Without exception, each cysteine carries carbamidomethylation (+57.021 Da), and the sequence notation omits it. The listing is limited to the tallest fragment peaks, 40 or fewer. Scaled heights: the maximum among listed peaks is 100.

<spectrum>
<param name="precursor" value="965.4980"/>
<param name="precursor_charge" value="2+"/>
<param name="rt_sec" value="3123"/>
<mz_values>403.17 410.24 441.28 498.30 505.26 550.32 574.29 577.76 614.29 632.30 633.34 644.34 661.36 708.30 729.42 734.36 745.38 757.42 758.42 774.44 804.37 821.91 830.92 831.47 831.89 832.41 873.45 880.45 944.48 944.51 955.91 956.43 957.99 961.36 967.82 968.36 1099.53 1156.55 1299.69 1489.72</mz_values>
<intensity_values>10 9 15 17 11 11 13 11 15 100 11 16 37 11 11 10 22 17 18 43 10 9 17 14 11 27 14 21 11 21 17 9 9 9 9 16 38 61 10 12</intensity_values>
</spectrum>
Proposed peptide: none found

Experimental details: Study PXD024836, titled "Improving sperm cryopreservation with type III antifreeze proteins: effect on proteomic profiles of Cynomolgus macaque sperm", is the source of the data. Sample details: organism: Macaca fascicularis; material: sperm. The peptides result from digestion with trypsin. The instrument used was timsTOF Pro.